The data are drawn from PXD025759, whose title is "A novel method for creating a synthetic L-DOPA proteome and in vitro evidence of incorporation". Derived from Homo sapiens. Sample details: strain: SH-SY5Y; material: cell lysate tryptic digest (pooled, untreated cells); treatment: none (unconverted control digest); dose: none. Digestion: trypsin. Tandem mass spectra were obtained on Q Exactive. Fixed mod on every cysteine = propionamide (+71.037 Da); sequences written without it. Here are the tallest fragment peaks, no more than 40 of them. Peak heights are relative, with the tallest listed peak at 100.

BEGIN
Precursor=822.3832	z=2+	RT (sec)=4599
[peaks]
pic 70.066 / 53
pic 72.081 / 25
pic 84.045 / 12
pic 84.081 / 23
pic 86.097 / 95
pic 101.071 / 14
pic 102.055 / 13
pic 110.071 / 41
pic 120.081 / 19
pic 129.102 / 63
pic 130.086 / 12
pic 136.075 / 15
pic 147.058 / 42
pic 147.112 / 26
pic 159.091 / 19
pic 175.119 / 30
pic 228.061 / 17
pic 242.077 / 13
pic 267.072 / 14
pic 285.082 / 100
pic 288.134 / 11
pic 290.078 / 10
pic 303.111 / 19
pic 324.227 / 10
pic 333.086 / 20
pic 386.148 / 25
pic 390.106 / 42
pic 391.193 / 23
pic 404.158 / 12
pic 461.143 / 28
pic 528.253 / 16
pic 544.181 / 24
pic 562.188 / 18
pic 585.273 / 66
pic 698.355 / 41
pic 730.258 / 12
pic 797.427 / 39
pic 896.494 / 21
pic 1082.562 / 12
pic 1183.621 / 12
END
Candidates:
#1 [Carbamyl]-DCGATWVVLGHSER	90%
PTMs: carbamylation on the N-terminus
Calculated monoisotopic mass: 1642.7522 Da
Precursor mass error: -0.2 ppm
Matched intensity: 59%
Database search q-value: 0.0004
Taxon: Homo sapiens
Neutral mass: 1642.752 Da
Interpreted peaks: 175.119 -> y1 +R, 391.193 -> y3 +SE, 528.253 -> y4 +H, 585.273 -> y5 +G, 698.355 -> y6 +L, 797.427 -> y7 +V, 896.494 -> y8 +V, 1082.562 -> y9 +W, 1183.621 -> y10 +T, 333.086 -> b2 +[Carbamyl]-DC, 390.106 -> b3 +G, 461.143 -> b4 +A, 562.188 -> b5 +T, 544.181 -> b5-H2O, 730.258 -> b6-H2O, 288.134 -> internal TW, 303.111 -> internal CGA, 404.158 -> internal CGAT, 72.081 -> V immonium, 84.045 -> E-H2O immonium, 86.097 -> L/I immonium, 102.055 -> E immonium, 110.071 -> H immonium, 159.091 -> W immonium